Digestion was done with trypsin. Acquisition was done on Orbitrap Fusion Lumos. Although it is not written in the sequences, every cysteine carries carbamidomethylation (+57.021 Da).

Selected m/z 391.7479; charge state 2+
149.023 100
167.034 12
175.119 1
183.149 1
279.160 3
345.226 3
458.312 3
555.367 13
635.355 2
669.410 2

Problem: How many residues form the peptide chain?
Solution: Number of residues: 7.

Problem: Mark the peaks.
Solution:
y1	175.119
y3	345.226
y4	458.312
y5	555.367
y6	669.410

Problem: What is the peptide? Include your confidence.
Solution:
#1 INPIGLR, 0.99